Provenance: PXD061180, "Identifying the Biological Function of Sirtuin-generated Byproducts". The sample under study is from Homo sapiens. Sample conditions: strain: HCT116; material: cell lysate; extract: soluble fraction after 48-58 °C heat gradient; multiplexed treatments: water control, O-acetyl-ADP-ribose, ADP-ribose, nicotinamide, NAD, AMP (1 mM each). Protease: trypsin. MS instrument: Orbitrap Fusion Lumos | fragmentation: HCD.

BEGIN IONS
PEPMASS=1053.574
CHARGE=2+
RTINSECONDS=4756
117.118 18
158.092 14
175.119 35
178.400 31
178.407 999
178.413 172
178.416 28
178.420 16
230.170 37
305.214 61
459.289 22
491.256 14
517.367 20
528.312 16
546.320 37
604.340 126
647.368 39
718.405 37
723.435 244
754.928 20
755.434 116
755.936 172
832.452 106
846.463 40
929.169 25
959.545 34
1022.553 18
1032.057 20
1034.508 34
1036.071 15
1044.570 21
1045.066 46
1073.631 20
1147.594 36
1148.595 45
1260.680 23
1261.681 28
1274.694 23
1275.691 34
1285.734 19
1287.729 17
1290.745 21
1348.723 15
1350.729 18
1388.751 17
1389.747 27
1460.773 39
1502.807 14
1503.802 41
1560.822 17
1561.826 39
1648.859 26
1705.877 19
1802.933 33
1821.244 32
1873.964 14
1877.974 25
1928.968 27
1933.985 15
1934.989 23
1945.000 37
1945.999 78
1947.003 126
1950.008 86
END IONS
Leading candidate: [+304.2071]-PGSTAQILSDLDLTSQR (confident, 99%)
Elemental formula: C83[13C]7H153N23[15N]2O32 | Calculated monoisotopic mass: 2105.1289 Da | Bond coverage: 11 of 16 | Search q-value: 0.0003 | Precursor neutral mass: 2105.133 Da | Residues whose order the peaks leave open: P1-G2, S9-D10, L11-D12, T14-Q16
Peaks accounted for:
* 604.34 = y5
* 832.45 = y7
* 305.21 = tag ion
* 1045.07 = precursor-NH3++
* 1148.60 = y10 13C
* 846.46 = b6
* 647.37 = b4
* 718.41 = b5
* 546.32 = b3
* 1147.59 = y10
* 175.12 = y1
* 959.55 = b7
* 1275.69 = b10 13C
* 1034.51 = y9
* 1261.68 = y11 13C
* 1274.69 = b10
* 1260.68 = y11
* 459.29 = b2
* 1044.57 = precursor-H2O++
* 1560.82 = y14
* 528.31 = b3-H2O
* 1502.81 = b12
* 158.09 = y1-NH3
* 491.26 = y4